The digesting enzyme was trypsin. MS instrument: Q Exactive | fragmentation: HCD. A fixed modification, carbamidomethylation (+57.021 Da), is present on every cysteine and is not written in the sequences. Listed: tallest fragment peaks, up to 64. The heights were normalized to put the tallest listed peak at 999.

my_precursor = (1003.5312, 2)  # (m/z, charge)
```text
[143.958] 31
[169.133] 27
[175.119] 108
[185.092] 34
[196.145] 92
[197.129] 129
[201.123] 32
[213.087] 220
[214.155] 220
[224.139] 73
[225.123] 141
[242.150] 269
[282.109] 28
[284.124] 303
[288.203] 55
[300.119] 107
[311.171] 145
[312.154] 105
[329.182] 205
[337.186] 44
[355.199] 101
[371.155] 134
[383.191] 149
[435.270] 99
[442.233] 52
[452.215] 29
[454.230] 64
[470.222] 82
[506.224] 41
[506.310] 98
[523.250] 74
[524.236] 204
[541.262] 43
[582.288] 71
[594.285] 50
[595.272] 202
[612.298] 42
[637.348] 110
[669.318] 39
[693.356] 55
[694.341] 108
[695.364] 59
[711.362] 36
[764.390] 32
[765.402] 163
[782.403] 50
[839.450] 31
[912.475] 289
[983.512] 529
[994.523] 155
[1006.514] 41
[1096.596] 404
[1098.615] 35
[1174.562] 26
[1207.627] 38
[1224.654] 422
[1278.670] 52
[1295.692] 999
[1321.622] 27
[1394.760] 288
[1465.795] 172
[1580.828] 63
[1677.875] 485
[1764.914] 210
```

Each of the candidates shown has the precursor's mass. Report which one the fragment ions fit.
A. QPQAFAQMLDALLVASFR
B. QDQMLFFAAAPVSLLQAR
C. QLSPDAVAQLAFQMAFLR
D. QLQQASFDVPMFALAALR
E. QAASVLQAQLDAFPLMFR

Answer: C

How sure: high
Assigned peaks: y1 175.119 | y2 288.203 | y3 435.270 | y4 506.310 | y5 637.348 | y6 765.402 | y7 912.475 | y8 983.512 | y9 1096.596 | y10 1224.654 | y11 1295.692 | y12 1394.760 | y13 1465.795 | y14 1580.828 | y15 1677.875 | y15++ 839.450 | y16 1764.914 | b2 242.150 | b3 329.182 | b5 541.262 | b6 612.298 | b7 711.362 | b8 782.403 | y10-NH3 1207.627 | y11-NH3 1278.670 | b2-H2O 224.139 | b2-NH3 225.123 | b3-H2O 311.171 | b3-NH3 312.154 | b5-H2O 523.250 | b5-NH3 524.236 | b6-H2O 594.285 | b6-NH3 595.272 | b7-H2O 693.356 | b7-NH3 694.341 | b8-H2O 764.390 | b10-NH3 1006.514 | a2 214.155 | precursor-H2O++ 994.523 | int SP 185.092 | int LS 201.123 | int PD 213.087 | int SPD-H2O 282.109 | int PDA 284.124 | int SPD 300.119 | int SPDA 371.155 | int PDAV 383.191 | int PDAVA 454.230 | int PDAVAQ 582.288